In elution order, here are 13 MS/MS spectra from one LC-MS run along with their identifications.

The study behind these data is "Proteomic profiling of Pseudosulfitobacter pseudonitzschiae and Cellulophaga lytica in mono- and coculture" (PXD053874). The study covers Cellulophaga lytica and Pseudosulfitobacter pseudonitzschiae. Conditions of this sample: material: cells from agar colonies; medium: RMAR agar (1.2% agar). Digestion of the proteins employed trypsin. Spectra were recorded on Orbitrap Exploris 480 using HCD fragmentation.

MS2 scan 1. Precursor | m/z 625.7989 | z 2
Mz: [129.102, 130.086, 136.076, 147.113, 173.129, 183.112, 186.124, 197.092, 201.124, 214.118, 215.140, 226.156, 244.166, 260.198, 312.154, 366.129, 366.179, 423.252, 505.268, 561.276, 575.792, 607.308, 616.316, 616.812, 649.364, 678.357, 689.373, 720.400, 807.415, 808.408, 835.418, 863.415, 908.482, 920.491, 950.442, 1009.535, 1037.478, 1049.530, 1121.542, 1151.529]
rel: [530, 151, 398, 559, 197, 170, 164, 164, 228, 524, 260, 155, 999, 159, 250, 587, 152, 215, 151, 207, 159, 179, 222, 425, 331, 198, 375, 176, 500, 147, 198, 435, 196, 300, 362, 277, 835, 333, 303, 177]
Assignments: [(244.166, "y2"), (1037.478, "y9"), (147.113, "y1"), (129.102, "y1-18"), (214.118, "b2"), (863.415, "y7"), (689.373, "y6"), (950.442, "y8"), (1151.529, "y10"), (197.092, "b2-17"), (186.124, "a2"), (226.156, "y2-18"), (130.086, "y1-17")]
Candidate: VNSSC[+71.0371]GC[+71.0371]TIPK
Match confidence: 90%
Also possible: -

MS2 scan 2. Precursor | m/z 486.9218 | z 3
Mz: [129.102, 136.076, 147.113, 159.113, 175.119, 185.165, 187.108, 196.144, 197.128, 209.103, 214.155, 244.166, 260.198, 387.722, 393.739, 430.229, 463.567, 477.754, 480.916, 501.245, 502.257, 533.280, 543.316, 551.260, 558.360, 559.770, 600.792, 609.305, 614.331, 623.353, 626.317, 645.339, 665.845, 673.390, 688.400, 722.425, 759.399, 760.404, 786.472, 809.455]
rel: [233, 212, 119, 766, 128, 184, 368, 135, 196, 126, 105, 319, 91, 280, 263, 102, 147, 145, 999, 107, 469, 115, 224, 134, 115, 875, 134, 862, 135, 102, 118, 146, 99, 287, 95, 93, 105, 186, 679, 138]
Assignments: [(480.916, "p-18^3"), (559.770, "y8^2"), (609.305, "y9^2"), (502.257, "y7^2"), (387.722, "y5^2"), (551.260, "y8-17^2"), (600.792, "y9-17^2"), (175.119, "y1"), (214.155, "a2"), (665.845, "y10^2")]
Candidate: QLVDNDEKWRR
Match confidence: 99%
Also possible: -
Chemical formula: C62H99N21O20
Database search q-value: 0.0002

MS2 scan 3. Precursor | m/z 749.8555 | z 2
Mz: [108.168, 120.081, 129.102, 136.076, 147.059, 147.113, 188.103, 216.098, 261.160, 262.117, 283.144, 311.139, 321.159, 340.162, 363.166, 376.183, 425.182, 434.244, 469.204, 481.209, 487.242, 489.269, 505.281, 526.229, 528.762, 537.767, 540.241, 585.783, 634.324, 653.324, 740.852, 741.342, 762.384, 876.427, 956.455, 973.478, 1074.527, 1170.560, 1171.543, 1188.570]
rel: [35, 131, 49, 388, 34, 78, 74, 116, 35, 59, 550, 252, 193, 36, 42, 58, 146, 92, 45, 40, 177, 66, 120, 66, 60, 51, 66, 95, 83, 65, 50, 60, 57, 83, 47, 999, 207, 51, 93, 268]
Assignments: [(973.478, "y8"), (283.144, "a2"), (136.076, "Y immonium"), (1188.570, "y10"), (311.139, "b2"), (1074.527, "y9"), (321.159, "y2"), (487.242, "y8^2"), (425.182, "b3"), (120.081, "F immonium"), (505.281, "y4"), (216.098, "internal NT"), (585.783, "y10-18^2"), (1171.543, "y10-17"), (434.244, "y3"), (876.427, "y7"), (634.324, "y5"), (147.113, "y1"), (188.103, "internal NT-28"), (526.229, "b4"), (540.241, "internal PNQEA"), (653.324, "internal PNQEAL"), (741.342, "p-17^2"), (528.762, "y9-18^2"), (262.117, "internal FN"), (762.384, "y6"), (537.767, "y9^2"), (1170.560, "y10-18"), (740.852, "p-18^2"), (129.102, "y1-18"), (956.455, "y8-17"), (469.204, "internal PNQE"), (363.166, "internal FNT"), (340.162, "internal PNQ")]
Candidate: YFNTPNQEALC[+71.0371]K
Match confidence: 90%
Also possible: -

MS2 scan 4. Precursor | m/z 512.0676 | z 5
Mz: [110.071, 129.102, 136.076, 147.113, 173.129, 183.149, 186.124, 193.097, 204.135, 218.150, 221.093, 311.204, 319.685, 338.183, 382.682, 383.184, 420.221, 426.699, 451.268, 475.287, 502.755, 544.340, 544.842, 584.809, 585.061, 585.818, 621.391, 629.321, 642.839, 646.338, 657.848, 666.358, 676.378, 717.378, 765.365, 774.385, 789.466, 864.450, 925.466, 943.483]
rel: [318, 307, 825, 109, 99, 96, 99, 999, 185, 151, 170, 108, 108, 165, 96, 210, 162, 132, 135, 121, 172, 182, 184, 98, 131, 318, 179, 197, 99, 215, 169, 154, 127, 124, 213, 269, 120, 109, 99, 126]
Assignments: [(193.097, "a2"), (136.076, "Y immonium"), (110.071, "H immonium"), (129.102, "y1-18"), (774.385, "y15^2"), (629.321, "y19^3"), (204.135, "y2"), (502.755, "y10-18^2"), (221.093, "b2"), (338.183, "internal SLH"), (420.221, "b8^2"), (451.268, "internal ISLH"), (943.483, "y19^2"), (475.287, "y5"), (147.113, "y1"), (186.124, "y2-18"), (925.466, "y9")]
Candidate: GYISLHPAGIPHGPHPGTYEASIGK
Match confidence: 90%
Also possible: -
Chemical formula: C117H174N32O33
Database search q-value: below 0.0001

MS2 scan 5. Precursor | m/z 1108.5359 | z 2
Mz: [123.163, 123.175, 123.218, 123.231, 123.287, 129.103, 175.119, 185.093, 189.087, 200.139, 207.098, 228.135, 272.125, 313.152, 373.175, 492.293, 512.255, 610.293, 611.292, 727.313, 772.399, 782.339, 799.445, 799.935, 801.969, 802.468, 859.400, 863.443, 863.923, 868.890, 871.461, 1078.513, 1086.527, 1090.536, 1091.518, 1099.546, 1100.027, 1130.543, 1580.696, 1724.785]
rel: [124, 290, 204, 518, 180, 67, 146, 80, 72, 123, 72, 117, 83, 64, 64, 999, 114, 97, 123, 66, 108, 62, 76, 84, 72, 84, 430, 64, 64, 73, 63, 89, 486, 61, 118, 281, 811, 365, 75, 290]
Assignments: [(492.293, "y4"), (1100.027, "p-17^2"), (1086.527, "y9"), (1130.543, "b11"), (1724.785, "b16"), (1099.546, "p-18^2"), (175.119, "y1"), (772.399, "b7"), (189.087, "internal TS"), (373.175, "internal EVSG"), (871.461, "b8")]
Candidate: RGITSQEVSGDNTYTDFGIR
Match confidence: 90%
Also possible: -
Chemical formula: C93H146N28O35
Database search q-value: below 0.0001

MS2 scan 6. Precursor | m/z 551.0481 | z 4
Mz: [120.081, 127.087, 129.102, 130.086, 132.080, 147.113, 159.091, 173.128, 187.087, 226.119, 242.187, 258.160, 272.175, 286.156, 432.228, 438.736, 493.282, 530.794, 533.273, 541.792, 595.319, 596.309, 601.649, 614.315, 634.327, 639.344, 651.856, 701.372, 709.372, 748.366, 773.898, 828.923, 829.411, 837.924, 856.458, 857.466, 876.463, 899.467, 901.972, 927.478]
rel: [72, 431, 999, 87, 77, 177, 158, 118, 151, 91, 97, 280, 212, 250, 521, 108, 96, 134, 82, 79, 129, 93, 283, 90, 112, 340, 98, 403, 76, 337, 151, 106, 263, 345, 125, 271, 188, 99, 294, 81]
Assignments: [(129.102, "y1-18"), (432.228, "y4"), (701.372, "y18^3"), (837.924, "y15^2"), (639.344, "y17^3"), (748.366, "y7"), (901.972, "y16^2"), (601.649, "y16^3"), (258.160, "a2"), (829.411, "y15-17^2"), (286.156, "b2"), (876.463, "y8"), (147.113, "y1"), (159.091, "W immonium"), (773.898, "y14^2"), (530.794, "y10^2"), (595.319, "y11^2"), (634.327, "y6"), (438.736, "y8^2"), (828.923, "y15-18^2"), (899.467, "b7"), (651.856, "y12^2"), (242.187, "internal IK"), (130.086, "y1-17"), (533.273, "y5"), (709.372, "y13^2")]
Candidate: VWIKQEDLEALKNTTPGMK
Match confidence: 99%
Also possible: -
Chemical formula: C98H161N25O30S
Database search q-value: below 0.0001

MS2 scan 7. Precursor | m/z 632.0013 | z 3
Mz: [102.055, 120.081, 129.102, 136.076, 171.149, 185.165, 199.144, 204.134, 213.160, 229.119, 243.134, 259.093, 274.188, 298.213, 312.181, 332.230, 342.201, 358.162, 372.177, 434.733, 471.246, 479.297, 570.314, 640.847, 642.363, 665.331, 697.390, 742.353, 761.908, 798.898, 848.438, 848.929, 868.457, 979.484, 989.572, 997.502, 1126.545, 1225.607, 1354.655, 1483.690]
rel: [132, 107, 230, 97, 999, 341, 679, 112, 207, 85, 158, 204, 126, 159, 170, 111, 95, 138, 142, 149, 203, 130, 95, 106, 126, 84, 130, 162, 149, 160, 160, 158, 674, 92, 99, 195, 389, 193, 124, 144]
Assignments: [(171.149, "a2"), (199.144, "b2"), (868.457, "y7"), (1126.545, "y9"), (185.165, "internal VI-28"), (129.102, "y1-18"), (213.160, "internal VI"), (259.093, "internal EE"), (471.246, "internal VIEE"), (997.502, "y8"), (1225.607, "y10"), (742.353, "y12^2"), (798.898, "y13^2"), (298.213, "b3"), (243.134, "internal IE"), (434.733, "y7^2"), (1483.690, "y12"), (372.177, "internal IEE"), (358.162, "internal EEV"), (102.055, "E immonium"), (479.297, "y4"), (642.363, "y5"), (1354.655, "y11"), (204.134, "y2"), (332.230, "y3"), (120.081, "F immonium"), (136.076, "Y immonium"), (342.201, "internal VIE"), (979.484, "y8-18"), (229.119, "internal EV"), (665.331, "internal PEYFK")]
Candidate: VVVIEEVEEPEYFKGK
Match confidence: 99%
Also possible: -
Chemical formula: C88H136N18O28
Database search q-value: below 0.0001

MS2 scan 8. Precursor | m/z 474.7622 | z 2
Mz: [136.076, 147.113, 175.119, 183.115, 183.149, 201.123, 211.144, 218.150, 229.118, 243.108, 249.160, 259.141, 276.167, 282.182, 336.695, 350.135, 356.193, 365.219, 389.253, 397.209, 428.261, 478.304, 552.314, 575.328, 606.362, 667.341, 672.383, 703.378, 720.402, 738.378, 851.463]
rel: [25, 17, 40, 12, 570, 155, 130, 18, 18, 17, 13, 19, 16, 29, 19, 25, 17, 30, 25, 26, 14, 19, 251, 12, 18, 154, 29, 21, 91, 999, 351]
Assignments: [(201.123, "a2"), (720.402, "y6"), (365.219, "y3"), (703.378, "y6-17"), (478.304, "y4"), (218.150, "y2"), (229.118, "b2"), (606.362, "y5"), (147.113, "y1")]
Candidate: DLNQLFAK
Match confidence: 90%
Also possible: -
Chemical formula: C43H69N11O13
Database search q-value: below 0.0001

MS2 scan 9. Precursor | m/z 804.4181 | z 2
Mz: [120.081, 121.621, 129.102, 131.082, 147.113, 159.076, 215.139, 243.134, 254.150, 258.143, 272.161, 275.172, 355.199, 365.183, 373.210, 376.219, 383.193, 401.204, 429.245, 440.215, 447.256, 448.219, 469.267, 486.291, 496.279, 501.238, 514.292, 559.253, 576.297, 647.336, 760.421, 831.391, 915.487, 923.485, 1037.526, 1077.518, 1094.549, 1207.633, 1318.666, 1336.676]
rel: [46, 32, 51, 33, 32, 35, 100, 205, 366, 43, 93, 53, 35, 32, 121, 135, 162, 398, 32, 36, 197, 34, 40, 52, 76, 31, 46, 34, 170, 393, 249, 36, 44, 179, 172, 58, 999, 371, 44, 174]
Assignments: [(1094.549, "y10"), (401.204, "b4"), (647.336, "y6"), (1207.633, "y11"), (254.150, "b3-18"), (760.421, "y7"), (243.134, "internal IE"), (447.256, "y4"), (923.485, "y8"), (1336.676, "y12"), (1037.526, "y9"), (576.297, "y5"), (383.193, "b4-18"), (376.219, "y3"), (373.210, "a4"), (215.139, "internal TI"), (272.161, "b3"), (496.279, "b5-18"), (1077.518, "y10-17"), (275.172, "y2"), (486.291, "a5"), (129.102, "y1-18"), (514.292, "b5"), (1318.666, "y12-18"), (258.143, "y2-17"), (831.391, "b8-17"), (159.076, "b2"), (448.219, "internal IGNY"), (131.082, "a2"), (429.245, "y4-18"), (147.113, "y1")]
Candidate: GTIEIGNYIAEATQK
Match confidence: 99%
Also possible: -
Chemical formula: C70H114N18O25
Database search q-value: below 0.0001

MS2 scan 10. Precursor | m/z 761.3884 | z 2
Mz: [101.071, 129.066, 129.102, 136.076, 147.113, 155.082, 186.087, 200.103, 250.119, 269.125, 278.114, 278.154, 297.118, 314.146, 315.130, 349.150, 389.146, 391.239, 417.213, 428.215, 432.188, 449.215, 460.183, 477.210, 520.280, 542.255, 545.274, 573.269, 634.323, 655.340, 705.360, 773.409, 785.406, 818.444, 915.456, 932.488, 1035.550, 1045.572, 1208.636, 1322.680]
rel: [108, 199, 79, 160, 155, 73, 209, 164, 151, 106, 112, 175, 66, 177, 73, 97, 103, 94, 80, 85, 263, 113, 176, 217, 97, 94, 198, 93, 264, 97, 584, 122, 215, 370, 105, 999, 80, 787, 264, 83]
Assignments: [(932.488, "y8"), (1045.572, "y9"), (705.360, "y6"), (818.444, "y7"), (634.323, "y5"), (1208.636, "y10"), (477.210, "b5"), (186.087, "internal AN"), (129.066, "b2"), (314.146, "b4"), (460.183, "b5-17"), (278.154, "y2"), (200.103, "b3"), (136.076, "Y immonium"), (147.113, "y1"), (250.119, "internal NY-28"), (449.215, "a5"), (278.114, "internal NY"), (101.071, "a2"), (915.456, "y8-17"), (520.280, "y4"), (349.150, "internal ANY"), (391.239, "y3"), (573.269, "b6-17"), (428.215, "internal LANE"), (1322.680, "y11"), (129.102, "y1-18"), (315.130, "internal ANE"), (297.118, "b4-17")]
Candidate: GAANYLNLANEIMK
Match confidence: 90%
Also possible: -
Chemical formula: C66H108N18O21S
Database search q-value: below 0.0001

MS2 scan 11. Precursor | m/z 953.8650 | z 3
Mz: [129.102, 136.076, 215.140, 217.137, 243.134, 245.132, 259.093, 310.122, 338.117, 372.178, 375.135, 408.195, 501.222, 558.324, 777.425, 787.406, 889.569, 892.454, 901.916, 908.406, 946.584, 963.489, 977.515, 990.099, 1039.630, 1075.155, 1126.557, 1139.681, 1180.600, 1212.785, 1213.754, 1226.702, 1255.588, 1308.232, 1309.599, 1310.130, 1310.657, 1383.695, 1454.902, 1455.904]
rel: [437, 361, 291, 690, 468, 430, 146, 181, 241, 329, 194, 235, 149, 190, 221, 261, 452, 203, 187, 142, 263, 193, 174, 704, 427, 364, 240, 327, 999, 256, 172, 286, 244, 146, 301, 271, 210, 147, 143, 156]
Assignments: [(990.099, "y19^2"), (217.137, "a2"), (243.134, "internal LE"), (889.569, "y17^2"), (129.102, "y1-18"), (245.132, "b2"), (1039.630, "y20^2"), (1075.155, "y21^2"), (136.076, "Y immonium"), (1139.681, "y22^2"), (215.140, "internal LE-28"), (1226.702, "y23^2"), (946.584, "y18^2"), (1212.785, "y12"), (338.117, "internal YC[+71.0371]"), (408.195, "b3"), (375.135, "internal C[+71.0371]EA"), (310.122, "internal YC[+71.0371]-28"), (1455.904, "y14 iso1"), (1308.232, "y24^2"), (1454.902, "y14")]
Candidate: MIYC[+71.0371]EAVSNPLLEIADIKALAALAKK
Match confidence: 90%
Also possible: -

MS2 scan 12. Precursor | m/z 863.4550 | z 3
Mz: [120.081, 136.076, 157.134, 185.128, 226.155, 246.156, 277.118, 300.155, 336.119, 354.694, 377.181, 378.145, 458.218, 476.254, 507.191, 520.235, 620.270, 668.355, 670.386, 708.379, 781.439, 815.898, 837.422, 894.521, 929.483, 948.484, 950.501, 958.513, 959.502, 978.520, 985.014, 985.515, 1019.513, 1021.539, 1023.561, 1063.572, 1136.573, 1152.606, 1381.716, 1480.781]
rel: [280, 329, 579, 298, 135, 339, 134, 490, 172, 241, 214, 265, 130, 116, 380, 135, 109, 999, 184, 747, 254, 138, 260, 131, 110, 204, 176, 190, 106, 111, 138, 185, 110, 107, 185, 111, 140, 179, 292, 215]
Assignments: [(668.355, "y5"), (157.134, "a2"), (300.155, "b3"), (136.076, "Y immonium"), (185.128, "b2"), (1381.716, "y11"), (781.439, "y6"), (1480.781, "y12"), (377.181, "internal VNY"), (1023.561, "y8"), (1152.606, "y9"), (336.119, "internal DYG"), (520.235, "b5"), (894.521, "y7"), (458.218, "y3"), (1063.572, "y18^2"), (978.520, "y16^2")]
Candidate: ALDYGLVNYVVTQEELLPLC[+71.0371]HK
Match confidence: 90%
Also possible: -

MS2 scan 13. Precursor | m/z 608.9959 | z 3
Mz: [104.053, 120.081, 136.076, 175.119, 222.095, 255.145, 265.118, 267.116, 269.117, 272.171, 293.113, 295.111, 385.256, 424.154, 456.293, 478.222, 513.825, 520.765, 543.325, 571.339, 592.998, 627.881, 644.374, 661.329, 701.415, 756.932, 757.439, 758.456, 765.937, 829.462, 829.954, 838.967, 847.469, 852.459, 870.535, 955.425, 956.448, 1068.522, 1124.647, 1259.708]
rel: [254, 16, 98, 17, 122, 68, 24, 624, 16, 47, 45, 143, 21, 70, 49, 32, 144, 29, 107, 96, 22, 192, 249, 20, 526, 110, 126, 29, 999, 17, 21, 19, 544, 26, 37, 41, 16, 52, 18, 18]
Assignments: [(765.937, "y13^2"), (267.116, "a2"), (847.469, "y14^2"), (701.415, "y12^2"), (104.053, "M immonium"), (644.374, "y6"), (627.881, "y11^2"), (513.825, "y9^2"), (295.111, "b2"), (757.439, "y13-18^2 iso1"), (756.932, "y13-18^2"), (543.325, "y5"), (136.076, "Y immonium"), (571.339, "y10^2"), (424.154, "b3"), (255.145, "y2-17"), (1068.522, "b8"), (456.293, "y4"), (272.171, "y2"), (293.113, "internal YE"), (870.535, "y8"), (478.222, "b7^2"), (265.118, "internal YE-28"), (385.256, "y3"), (1124.647, "y10-17"), (175.119, "y1"), (120.081, "F immonium")]
Candidate: MYEFLDRLITSALPR
Match confidence: 99%
Also possible: -
Chemical formula: C83H133N21O23S
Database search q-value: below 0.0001